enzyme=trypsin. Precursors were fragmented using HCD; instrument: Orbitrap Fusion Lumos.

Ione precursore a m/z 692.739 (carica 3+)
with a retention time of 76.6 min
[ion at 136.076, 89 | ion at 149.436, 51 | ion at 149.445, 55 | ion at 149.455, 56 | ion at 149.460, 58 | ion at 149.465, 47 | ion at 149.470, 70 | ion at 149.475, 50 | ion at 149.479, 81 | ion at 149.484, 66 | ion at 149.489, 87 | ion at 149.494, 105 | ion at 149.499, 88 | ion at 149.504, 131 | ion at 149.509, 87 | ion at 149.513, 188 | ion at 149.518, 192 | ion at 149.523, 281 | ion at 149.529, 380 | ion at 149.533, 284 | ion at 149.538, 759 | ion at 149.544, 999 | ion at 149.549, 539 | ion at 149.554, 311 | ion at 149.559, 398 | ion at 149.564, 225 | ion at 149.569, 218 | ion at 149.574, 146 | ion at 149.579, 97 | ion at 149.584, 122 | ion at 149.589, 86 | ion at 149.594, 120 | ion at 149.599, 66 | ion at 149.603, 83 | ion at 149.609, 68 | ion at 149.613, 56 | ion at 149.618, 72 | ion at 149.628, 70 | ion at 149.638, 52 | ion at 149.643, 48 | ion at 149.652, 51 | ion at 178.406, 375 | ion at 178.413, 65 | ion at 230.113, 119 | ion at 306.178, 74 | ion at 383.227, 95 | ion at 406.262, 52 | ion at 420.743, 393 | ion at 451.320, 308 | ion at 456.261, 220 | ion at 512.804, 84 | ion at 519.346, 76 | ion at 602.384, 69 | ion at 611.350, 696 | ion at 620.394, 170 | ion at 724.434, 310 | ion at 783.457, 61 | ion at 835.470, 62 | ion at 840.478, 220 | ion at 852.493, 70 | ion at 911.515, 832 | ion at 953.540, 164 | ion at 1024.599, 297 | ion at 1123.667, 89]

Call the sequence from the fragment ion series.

Precursor neutral mass is 2075.195 Da (m/z 692.739, charge state 3+).

y ladder, read from the C-terminal end, beginning with water plus a proton (19.018):
y1 451.320: +432.302 = K(+304.21)
y2 611.350: +160.030 = C(+57.02)
y3 724.434: +113.084 = L/I
y4 852.493: +128.059 = Q
y5 953.540: +101.047 = T
Intact peptide (MH+) less the final y ion: 1122.66 = a gap of unknown composition

Reading from the N-terminal end, the b series starts at a proton (1.007):
b1 406.262: +405.255 = T with the terminal +304.21
b2 519.346: +113.084 = L/I
b3 620.394: +101.048 = T
b4 783.457: +163.063 = Y
b5 840.478: +57.021 = G
b6 911.515: +71.037 = A
b7 1024.599: +113.084 = L/I
b8 1123.667: +99.068 = V

The matching sequence is [+304.2071]-TLTYGALVTQLC[+57.0215]K[+304.2071], which has a calculated mass of 2075.195 Da. The steps do not tell L from I, so the letters chosen there are not shown by the ladders.

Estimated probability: 0.99
Assigned peaks: 451.320 (y1) | 611.350 (y2) | 306.178 (y2^2+) | 724.434 (y3) | 852.493 (y4) | 953.540 (y5) | 406.262 (b1) | 519.346 (b2) | 620.394 (b3) | 783.457 (b4) | 840.478 (b5) | 911.515 (b6) | 1024.599 (b7) | 1123.667 (b8) | 835.470 (y4-NH3) | 602.384 (b3-H2O) | 136.076 (immonium Y)